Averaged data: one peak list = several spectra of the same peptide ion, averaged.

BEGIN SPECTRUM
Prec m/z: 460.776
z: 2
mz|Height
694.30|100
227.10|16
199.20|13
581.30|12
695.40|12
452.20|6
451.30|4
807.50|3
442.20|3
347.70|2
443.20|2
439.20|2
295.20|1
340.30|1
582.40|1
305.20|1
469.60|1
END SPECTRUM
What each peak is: 199.20 = a2, 227.10 = b2, 305.20 = y3, 340.30 = b3, 347.70 = y6++, 451.30 = b4-H2O, 581.30 = y5, 582.40 = y5 iso1, 694.30 = y6, 695.40 = y6 iso1, 807.50 = y7
Call: LLIEFGTK
Confidence: 99%
Modified residues: none | Formula: C44H73N9O12 | Calculated monoisotopic mass: 919.5379 Da | Explained intensity: 92% | Species: Schizosaccharomyces pombe | Residues whose order the peaks leave open: E4-F5, G6-K8

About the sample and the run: The specimen is from Schizosaccharomyces pombe. Fragmented by CID. Expect fragment mass errors of up to 0.5 m/z.